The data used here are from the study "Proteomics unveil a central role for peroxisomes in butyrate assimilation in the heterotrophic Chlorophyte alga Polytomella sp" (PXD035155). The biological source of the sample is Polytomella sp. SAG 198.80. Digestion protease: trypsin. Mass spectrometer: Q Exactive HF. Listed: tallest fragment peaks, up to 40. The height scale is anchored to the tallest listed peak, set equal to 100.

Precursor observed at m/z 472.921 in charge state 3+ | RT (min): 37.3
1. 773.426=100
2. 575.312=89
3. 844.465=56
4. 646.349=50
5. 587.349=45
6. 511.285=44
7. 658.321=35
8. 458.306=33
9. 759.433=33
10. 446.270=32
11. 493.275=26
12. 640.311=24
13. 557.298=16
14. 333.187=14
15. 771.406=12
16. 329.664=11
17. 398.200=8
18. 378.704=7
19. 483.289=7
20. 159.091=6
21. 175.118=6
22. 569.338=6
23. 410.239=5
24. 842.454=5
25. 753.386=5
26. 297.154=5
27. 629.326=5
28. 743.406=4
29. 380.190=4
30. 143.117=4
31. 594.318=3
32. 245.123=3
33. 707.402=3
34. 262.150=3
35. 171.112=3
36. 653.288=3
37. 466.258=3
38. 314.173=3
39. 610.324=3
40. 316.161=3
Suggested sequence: TPGAALM(+15.99)LAELASR
Probability correct: 0.99
Could also be: none close
Chemical formula: C60H105N17O20S | Monoisotopic mass: 1415.7443 Da | Bond coverage: 9 of 13 | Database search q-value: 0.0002 | From protein: methylmalonate-semialdehyde dehydrogenase (CoA acylating) (PPAR00522_LOCUS416, A0A7S0UIT6)
Assigned peaks: a(2) (171.112) | y(1) (175.118) | y(2)-NH3 (245.123) | y(2) (262.150) | internal PGAA (297.154) | y(3)-NH3 (316.161) | y(3) (333.187) | b(5)-H2O (380.190) | b(5) (398.200) | internal PGAAL (410.239) | y(4) (446.270) | a(6) (483.289) | b(6)-H2O (493.275) | b(6) (511.285) | y(5)-H2O (557.298) | y(5) (575.312) | b(7)-CH4SO (594.318) | y(6)-NH3 (629.326) | b(7)-H2O (640.311) | y(6) (646.349) | b(7) (658.321) | b(8)-CH4SO (707.402) | a(8) (743.406) | b(8)-H2O (753.386) | y(7) (759.433) | b(8) (771.406)
Another precursor seems to contribute: VAWEGLLR [z=2] - y(4) (458.306) | y(5) (587.349) | y(6) (773.426) | y(7) (844.465)